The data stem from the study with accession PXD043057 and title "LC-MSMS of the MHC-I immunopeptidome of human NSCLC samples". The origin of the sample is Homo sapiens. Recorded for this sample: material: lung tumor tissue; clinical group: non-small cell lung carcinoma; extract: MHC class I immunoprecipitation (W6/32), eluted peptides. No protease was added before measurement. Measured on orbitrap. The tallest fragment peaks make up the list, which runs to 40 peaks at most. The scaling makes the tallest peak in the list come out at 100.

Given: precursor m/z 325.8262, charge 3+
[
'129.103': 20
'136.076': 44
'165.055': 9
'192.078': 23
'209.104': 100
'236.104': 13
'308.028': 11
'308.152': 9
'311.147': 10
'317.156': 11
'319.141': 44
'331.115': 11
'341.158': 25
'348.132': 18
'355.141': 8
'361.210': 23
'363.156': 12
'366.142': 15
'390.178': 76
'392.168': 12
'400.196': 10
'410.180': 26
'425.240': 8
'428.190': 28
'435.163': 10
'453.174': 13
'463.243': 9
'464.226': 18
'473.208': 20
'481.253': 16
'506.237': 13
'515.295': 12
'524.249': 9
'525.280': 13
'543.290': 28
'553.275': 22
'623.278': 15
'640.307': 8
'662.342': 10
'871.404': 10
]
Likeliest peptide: NERSVAHY
Posterior probability: 90%
Modifications: none | Chemical formula: C41H62N14O14 | Theoretical neutral mass: 974.4570 Da | Error: -0.2 ppm | Matched intensity: 23% | Protein match: Sesquipedalian-2 (PHETA2, Q6ICB4) | Protein positions: 4-11 | Organism: Homo sapiens
Assigned peaks: {"136.076": "imm Y", "319.141": "y2+", "390.178": "y3+", "400.196": "b3+", "640.307": "b6-NH3+"}